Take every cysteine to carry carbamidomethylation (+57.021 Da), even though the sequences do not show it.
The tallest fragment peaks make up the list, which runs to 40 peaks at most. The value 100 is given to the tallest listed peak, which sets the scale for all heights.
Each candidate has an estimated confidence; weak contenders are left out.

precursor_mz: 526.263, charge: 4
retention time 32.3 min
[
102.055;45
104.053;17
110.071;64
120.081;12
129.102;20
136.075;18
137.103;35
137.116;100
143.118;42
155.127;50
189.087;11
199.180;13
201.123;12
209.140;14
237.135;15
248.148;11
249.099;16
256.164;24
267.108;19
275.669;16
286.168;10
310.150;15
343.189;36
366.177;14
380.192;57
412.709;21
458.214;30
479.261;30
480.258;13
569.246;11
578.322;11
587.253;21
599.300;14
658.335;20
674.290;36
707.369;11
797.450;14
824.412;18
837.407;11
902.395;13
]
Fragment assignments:
155.127 → y1
286.168 → y2
343.189 → y3
458.214 → y4
587.253 → y5
674.290 → y6
902.395 → y8
380.192 → b3
479.261 → b4
578.322 → b5
707.369 → b6
658.335 → b11 2+
137.116 → y1-H2O
569.246 → y5-H2O
201.123 → internal IS
209.140 → internal HV-CO
237.135 → internal HV
249.099 → internal EH-H2O
267.108 → internal EH
366.177 → internal EHV
102.055 → immonium E
104.053 → immonium M
110.071 → immonium H
Possible identities:
* LEHVVEEEK[+8.0142]VDISEDGMK[+8.0142] (prob. 0.99)
Modified residues: a heavy SILAC label on K9 and a heavy SILAC label on K18 | Theoretical neutral mass: 2101.0220 Da | Explained intensity: 68% | Bond coverage: 12 of 17 | Organism: Homo sapiens

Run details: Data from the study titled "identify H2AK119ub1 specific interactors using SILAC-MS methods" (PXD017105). The sample was sourced from Homo sapiens. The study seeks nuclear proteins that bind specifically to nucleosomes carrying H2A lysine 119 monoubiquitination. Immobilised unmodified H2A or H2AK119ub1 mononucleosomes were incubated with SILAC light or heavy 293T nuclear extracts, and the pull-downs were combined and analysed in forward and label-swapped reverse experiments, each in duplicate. Recorded for this sample: strain: HEK293T; material: nuclear extract pull-down; extract: mononucleosome pull-down, in-gel digest; bait: H2AK119ub1 mononucleosome and unmodified H2A mononucleosome mixed. Enzyme: trypsin. The instrument was Q Exactive, and the fragmentation method was HCD.